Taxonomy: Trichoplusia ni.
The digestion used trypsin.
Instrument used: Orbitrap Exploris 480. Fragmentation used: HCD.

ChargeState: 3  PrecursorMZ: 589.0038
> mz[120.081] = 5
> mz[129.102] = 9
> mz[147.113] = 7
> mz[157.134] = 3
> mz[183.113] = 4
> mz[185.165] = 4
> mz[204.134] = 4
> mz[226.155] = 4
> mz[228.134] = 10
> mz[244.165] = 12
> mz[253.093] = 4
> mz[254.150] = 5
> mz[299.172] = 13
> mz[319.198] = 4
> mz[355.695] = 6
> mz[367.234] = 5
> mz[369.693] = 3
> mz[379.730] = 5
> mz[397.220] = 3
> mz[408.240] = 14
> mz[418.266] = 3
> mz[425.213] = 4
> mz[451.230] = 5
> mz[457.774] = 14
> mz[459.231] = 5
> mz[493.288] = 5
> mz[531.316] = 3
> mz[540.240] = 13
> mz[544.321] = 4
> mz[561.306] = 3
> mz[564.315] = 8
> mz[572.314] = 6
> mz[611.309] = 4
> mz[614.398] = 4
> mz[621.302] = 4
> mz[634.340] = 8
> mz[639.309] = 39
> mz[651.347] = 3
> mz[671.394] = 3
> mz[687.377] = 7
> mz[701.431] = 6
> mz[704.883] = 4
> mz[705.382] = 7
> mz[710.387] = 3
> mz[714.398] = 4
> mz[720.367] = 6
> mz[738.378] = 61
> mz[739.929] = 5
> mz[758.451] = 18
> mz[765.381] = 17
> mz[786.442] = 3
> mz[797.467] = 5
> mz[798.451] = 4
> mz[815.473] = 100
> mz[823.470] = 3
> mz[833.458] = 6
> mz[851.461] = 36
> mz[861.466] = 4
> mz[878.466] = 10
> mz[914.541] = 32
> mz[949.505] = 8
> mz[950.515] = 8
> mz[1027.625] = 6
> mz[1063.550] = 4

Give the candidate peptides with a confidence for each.
SSIHDVVLVGGSTRIPK
Confidence: 0.99
Could also be: none close

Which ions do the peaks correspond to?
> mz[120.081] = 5 ?
> mz[129.102] = 9 y1-H2O
> mz[147.113] = 7 y1
> mz[157.134] = 3 ?
> mz[183.113] = 4 ?
> mz[185.165] = 4 ?
> mz[204.134] = 4 ?
> mz[226.155] = 4 y2-H2O
> mz[228.134] = 10 ?
> mz[244.165] = 12 y2
> mz[253.093] = 4 int HD
> mz[254.150] = 5 ?
> mz[299.172] = 13 ?
> mz[319.198] = 4 ?
> mz[355.695] = 6 ?
> mz[367.234] = 5 ?
> mz[369.693] = 3 b7(2+)
> mz[379.730] = 5 y7(2+)
> mz[397.220] = 3 a4
> mz[408.240] = 14 y8(2+)
> mz[418.266] = 3 ?
> mz[425.213] = 4 b4
> mz[451.230] = 5 int HDVV
> mz[457.774] = 14 y9(2+)
> mz[459.231] = 5 ?
> mz[493.288] = 5 y14(3+)
> mz[531.316] = 3 ?
> mz[540.240] = 13 b5
> mz[544.321] = 4 ?
> mz[561.306] = 3 ?
> mz[564.315] = 8 ?
> mz[572.314] = 6 ?
> mz[611.309] = 4 ?
> mz[614.398] = 4 y5
> mz[621.302] = 4 b6-H2O
> mz[634.340] = 8 ?
> mz[639.309] = 39 b6
> mz[651.347] = 3 ?
> mz[671.394] = 3 ?
> mz[687.377] = 7 ?
> mz[701.431] = 6 y6
> mz[704.883] = 4 b14(2+)
> mz[705.382] = 7 b14(2+) 13C
> mz[710.387] = 3 a7
> mz[714.398] = 4 ?
> mz[720.367] = 6 b7-H2O
> mz[738.378] = 61 b7
> mz[739.929] = 5 ?
> mz[758.451] = 18 y7
> mz[765.381] = 17 ?
> mz[786.442] = 3 ?
> mz[797.467] = 5 y8-H2O
> mz[798.451] = 4 y8-NH3
> mz[815.473] = 100 y8
> mz[823.470] = 3 a8
> mz[833.458] = 6 b8-H2O
> mz[851.461] = 36 b8
> mz[861.466] = 4 ?
> mz[878.466] = 10 ?
> mz[914.541] = 32 y9
> mz[949.505] = 8 ?
> mz[950.515] = 8 ?
> mz[1027.625] = 6 y10
> mz[1063.550] = 4 ?